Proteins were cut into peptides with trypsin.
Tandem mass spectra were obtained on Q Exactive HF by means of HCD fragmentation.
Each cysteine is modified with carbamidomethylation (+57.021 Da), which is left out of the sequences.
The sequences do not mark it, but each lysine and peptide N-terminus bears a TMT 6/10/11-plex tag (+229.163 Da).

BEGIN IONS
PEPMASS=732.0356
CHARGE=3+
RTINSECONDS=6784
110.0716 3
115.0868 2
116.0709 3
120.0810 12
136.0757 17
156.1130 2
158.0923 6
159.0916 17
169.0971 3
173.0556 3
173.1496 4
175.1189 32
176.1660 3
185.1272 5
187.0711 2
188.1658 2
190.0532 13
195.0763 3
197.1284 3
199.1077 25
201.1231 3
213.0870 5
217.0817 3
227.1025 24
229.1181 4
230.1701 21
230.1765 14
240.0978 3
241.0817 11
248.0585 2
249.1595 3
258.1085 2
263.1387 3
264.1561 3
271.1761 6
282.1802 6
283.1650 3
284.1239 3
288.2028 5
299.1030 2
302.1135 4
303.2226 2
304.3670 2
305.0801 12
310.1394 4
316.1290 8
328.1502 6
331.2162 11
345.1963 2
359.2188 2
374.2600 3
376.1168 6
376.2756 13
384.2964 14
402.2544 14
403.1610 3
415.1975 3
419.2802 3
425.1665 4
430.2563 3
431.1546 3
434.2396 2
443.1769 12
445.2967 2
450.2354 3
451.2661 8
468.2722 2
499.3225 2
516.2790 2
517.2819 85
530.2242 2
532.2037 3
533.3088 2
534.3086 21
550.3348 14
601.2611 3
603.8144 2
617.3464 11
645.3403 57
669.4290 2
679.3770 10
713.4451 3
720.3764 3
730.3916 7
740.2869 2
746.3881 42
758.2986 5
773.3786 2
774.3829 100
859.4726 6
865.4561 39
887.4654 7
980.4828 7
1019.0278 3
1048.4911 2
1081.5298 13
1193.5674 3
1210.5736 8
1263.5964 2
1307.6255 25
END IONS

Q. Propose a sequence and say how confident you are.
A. TADQEIPETDWEVYLR - 99%

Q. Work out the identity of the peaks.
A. 175.12 y1, 288.20 y2, 451.27 y3, 550.33 y4, 679.38 y5, 865.46 y6, 980.48 y7, 1081.53 y8, 1210.57 y9, 1307.63 y10, 331.22 b1, 402.25 b2, 517.28 b3, 645.34 b4, 774.38 b5, 887.47 b6, 158.09 y1-NH3, 271.18 y2-NH3, 434.24 y3-NH3, 533.31 y4-NH3, 303.22 a1, 374.26 a2, 617.35 a4, 746.39 a5, 859.47 a6, 187.07 internal AD, 199.11 internal PE-CO, 201.12 internal EV-CO, 217.08 internal TD, 227.10 internal PE, 229.12 internal EV, 240.10 internal QE-H2O, 258.11 internal QE, 263.14 internal VY, 302.11 internal DW, 310.14 internal PET-H2O, 316.13 internal WE, 328.15 internal PET, 403.16 internal TDW, 415.20 internal WEV, 431.15 internal DWE, 443.18 internal PETD, 530.22 internal DWEV, 532.20 internal ETDW, 758.30 internal PETDWE, 136.08 immonium Y, 159.09 immonium W, 230.17 whole tag

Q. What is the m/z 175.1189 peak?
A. The ion y1 gives the peak at m/z 175.1189; it corresponds to the last residue (R), charge 1+.

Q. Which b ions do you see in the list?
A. b1, b2, b3, b4, b5 and b6.

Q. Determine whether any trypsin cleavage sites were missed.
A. There are none.